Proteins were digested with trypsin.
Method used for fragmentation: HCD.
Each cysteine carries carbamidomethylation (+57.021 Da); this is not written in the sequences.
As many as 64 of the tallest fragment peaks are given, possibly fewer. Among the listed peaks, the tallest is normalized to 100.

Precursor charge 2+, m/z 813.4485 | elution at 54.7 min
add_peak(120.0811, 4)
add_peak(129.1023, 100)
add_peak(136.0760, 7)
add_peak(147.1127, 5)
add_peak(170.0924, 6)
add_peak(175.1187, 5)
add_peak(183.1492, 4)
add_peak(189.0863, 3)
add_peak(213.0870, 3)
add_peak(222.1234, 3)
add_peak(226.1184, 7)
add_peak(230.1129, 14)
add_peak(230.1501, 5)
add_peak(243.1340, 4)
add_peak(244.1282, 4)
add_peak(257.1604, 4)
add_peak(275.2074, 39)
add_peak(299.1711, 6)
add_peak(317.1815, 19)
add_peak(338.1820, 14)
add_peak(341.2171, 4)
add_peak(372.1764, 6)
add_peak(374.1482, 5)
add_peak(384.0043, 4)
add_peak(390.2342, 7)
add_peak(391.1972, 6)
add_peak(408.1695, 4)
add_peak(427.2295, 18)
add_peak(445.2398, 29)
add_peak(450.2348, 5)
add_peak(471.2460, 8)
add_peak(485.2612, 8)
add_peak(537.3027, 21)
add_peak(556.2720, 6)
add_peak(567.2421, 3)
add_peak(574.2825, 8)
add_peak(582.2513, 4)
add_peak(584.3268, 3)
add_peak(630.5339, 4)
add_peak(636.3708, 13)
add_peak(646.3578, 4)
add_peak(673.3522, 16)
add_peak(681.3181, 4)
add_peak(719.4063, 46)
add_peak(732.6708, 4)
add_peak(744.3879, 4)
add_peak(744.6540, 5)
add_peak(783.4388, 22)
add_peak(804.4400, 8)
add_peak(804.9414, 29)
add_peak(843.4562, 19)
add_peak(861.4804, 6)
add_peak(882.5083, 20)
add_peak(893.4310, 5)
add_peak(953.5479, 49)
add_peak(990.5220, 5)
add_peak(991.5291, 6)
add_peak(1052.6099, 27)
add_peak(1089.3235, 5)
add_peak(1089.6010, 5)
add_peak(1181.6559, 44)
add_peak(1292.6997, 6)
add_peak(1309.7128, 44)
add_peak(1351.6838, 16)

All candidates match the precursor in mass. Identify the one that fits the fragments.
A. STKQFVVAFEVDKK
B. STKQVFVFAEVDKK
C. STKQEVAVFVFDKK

C, STKQEVAVFVFDKK. The b and y ion matches total 11 for A, 10 for B and 22 for C.

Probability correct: 0.99
Ions assigned:
y(1) 147.1127
y(2) 275.2074
y(3) 390.2342
y(4) 537.3027
y(5) 636.3708
y(6) 783.4388
y(7) 882.5083
y(8) 953.5479
y(9) 1052.6099
y(10) 1181.6559
y(11) 1309.7128
y(12)^2 719.4063
b(2) 189.0863
b(3) 317.1815
b(4) 445.2398
b(5) 574.2825
b(6) 673.3522
b(7) 744.3879
b(8) 843.4562
b(9) 990.5220
b(10) 1089.6010
b(12) 1351.6838
y(1)-H2O 129.1023
y(11)-H2O^2 646.3578
b(3)-H2O 299.1711
b(4)-H2O 427.2295
b(5)-H2O 556.2720
prec-H2O^2 804.4400
prec-NH3^2 804.9414
int(TK) 230.1501
int(DK) 244.1282
int(KQ) 257.1604
int(FDK) 391.1972
Imm-F 120.0811
b(9) iso1 991.5291